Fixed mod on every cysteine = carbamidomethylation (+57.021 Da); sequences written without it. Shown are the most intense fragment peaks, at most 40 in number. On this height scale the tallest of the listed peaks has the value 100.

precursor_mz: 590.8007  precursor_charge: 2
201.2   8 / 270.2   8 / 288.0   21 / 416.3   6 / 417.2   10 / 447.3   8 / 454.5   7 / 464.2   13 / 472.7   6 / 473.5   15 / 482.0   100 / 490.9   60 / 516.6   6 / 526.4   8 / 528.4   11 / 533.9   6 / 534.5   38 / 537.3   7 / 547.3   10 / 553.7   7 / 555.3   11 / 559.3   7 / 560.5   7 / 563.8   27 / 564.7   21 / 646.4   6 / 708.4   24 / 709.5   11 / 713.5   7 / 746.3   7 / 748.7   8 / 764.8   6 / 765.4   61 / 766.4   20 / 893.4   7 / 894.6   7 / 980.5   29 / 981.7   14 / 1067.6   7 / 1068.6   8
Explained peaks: b2 (201.2) | b3-H2O or y2-H2O (270.2) | b3 or y2 (288.0) | b4 (416.3) | y3 (417.2) | y7^2 (447.3) | y8-H2O^2 (482.0) | y8^2 (490.9) | y9^2 (534.5) | y5 (708.4) | y5 iso1 (709.5) | b7-H2O (746.3) | y6 (765.4) | y6 iso1 (766.4) | y8 (980.5) | y9 (1067.6)
Proposed sequence: ISSQGQYELR [very high, 99%]
Modifications: none
Chemical formula: C50H81N15O18
Theoretical neutral mass: 1179.5884 Da
Bond coverage: 6 of 9
Residues whose order the peaks leave open: Q6-Y7, E8-R10

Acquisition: Species of origin: Gallus gallus. The sample: strain: Lohmann Tradition laying hens; material: egg vitelline membrane; time: 0 days (freshly laid); treatment: none (freshly laid). The protease used was trypsin. Tandem mass spectra were obtained on LTQ Orbitrap Velos. The fragment scans are low resolution (about ±0.5 m/z).